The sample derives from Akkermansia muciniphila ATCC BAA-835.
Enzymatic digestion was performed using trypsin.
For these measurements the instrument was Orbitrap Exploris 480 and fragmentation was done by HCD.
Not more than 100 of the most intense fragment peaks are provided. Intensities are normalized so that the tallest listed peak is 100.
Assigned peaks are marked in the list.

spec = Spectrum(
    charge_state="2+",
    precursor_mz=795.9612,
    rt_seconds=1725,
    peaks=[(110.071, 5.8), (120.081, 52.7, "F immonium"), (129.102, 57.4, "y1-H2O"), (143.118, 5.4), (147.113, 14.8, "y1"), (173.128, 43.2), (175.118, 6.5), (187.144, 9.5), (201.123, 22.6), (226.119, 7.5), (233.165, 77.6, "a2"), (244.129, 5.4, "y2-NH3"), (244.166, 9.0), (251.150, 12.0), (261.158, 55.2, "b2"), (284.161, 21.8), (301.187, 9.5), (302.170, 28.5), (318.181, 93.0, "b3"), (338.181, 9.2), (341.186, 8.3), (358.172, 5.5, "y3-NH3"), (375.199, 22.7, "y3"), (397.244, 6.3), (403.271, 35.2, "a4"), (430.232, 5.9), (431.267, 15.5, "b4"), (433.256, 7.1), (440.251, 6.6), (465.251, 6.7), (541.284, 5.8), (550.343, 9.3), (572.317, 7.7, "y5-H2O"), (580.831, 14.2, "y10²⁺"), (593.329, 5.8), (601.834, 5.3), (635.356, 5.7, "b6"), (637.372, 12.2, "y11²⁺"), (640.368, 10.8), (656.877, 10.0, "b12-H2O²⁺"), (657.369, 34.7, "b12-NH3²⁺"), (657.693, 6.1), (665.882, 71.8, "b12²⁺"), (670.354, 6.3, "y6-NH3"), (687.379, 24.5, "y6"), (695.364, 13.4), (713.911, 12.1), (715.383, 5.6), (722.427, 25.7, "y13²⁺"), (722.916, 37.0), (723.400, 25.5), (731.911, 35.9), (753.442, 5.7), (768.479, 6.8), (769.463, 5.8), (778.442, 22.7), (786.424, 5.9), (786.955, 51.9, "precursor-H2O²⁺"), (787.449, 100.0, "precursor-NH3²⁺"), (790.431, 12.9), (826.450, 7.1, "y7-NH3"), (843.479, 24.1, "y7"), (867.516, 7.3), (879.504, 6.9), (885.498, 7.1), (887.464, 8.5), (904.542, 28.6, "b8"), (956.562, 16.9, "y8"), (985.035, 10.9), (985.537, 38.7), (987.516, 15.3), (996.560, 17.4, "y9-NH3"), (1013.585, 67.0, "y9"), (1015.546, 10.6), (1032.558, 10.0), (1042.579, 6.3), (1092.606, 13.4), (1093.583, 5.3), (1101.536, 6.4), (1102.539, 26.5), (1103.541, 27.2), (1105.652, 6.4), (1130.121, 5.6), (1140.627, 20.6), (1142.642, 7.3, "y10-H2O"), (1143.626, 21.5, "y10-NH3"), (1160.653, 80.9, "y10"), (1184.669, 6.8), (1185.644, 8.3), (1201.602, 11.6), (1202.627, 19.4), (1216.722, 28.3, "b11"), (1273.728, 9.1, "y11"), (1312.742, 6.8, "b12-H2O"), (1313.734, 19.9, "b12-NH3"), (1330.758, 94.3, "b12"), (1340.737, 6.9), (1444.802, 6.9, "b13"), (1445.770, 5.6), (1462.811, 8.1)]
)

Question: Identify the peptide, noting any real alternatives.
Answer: FLGLFGIRPSKNNK
Reliability: confident
Probably mixed in: SITLPDKVTVKVNGSSVQVEGPK (3+), giving 201.123 b2 | 244.166 y2 | 301.187 y3 | 302.170 b3 | 430.232 y4 | 987.516 y10